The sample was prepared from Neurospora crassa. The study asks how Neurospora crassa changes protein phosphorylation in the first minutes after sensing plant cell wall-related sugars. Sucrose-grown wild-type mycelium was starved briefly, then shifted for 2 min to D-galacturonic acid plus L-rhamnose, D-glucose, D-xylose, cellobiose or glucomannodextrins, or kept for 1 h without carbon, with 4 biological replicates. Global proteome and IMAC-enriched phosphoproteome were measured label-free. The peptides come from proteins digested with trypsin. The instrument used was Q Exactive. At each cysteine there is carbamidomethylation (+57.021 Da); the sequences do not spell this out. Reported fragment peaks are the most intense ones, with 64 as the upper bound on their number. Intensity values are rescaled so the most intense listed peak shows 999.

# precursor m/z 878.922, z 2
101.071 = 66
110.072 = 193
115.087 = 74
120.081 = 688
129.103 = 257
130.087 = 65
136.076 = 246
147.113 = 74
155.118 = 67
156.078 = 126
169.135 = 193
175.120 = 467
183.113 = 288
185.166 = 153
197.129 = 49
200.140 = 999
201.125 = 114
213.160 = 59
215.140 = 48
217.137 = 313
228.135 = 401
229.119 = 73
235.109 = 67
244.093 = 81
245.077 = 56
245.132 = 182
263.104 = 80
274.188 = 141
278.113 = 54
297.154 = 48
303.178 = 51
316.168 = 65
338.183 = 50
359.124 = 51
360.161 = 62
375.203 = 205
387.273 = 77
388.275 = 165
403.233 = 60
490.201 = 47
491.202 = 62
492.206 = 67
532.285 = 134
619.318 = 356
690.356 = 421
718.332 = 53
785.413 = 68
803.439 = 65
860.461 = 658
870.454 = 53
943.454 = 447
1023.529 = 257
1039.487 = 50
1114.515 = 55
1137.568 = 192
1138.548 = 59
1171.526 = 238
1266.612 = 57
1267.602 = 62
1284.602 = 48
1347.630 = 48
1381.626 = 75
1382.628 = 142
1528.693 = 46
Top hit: LMIDLGGNPQAEDEVR - 0.90
PTMs: none
Formula: C73H121N21O27S
Monoisotopic mass: 1755.8461 Da
Share of listed intensity explained: 25%
Backbone bonds with an ion: 9 of 15
Taxon: Neurospora crassa
Observed mass: 1755.829 Da
Identified fragments:
101.071 = 66 [imm(Q)]
110.072 = 193 [?]
115.087 = 74 [?]
120.081 = 688 [?]
129.103 = 257 [?]
130.087 = 65 [?]
136.076 = 246 [?]
147.113 = 74 [?]
155.118 = 67 [?]
156.078 = 126 [?]
169.135 = 193 [?]
175.120 = 467 [y(1)]
183.113 = 288 [?]
185.166 = 153 [?]
197.129 = 49 [?]
200.140 = 999 [?]
201.125 = 114 [?]
213.160 = 59 [?]
215.140 = 48 [?]
217.137 = 313 [a(2)]
228.135 = 401 [?]
229.119 = 73 [?]
235.109 = 67 [?]
244.093 = 81 [?]
245.077 = 56 [?]
245.132 = 182 [b(2)]
263.104 = 80 [?]
274.188 = 141 [y(2)]
278.113 = 54 [?]
297.154 = 48 [PQA internal]
303.178 = 51 [?]
316.168 = 65 [?]
338.183 = 50 [?]
359.124 = 51 [?]
360.161 = 62 [MID internal]
375.203 = 205 [?]
387.273 = 77 [?]
388.275 = 165 [?]
403.233 = 60 [y(3)]
490.201 = 47 [?]
491.202 = 62 [?]
492.206 = 67 [?]
532.285 = 134 [?]
619.318 = 356 [?]
690.356 = 421 [?]
718.332 = 53 [y(6)]
785.413 = 68 [?]
803.439 = 65 [?]
860.461 = 658 [?]
870.454 = 53 [?]
943.454 = 447 [y(8)]
1023.529 = 257 [?]
1039.487 = 50 [y(9)-H2O]
1114.515 = 55 [y(10)]
1137.568 = 192 [?]
1138.548 = 59 [?]
1171.526 = 238 [y(11)]
1266.612 = 57 [y(12)-H2O]
1267.602 = 62 [y(12)-NH3]
1284.602 = 48 [y(12)]
1347.630 = 48 [?]
1381.626 = 75 [y(13)-H2O]
1382.628 = 142 [y(13)-NH3]
1528.693 = 46 [?]
Another precursor seems to contribute: NLFDENYGLASTQQR, charge 2, m/z 878.42; its peaks: b(2) 228.135, y(2) 303.178, b(3) 375.203, y(4) 532.285, y(5) 619.318, y(6) 690.356, y(7) 803.439, y(8) 860.461, y(9) 1023.529, y(10) 1137.568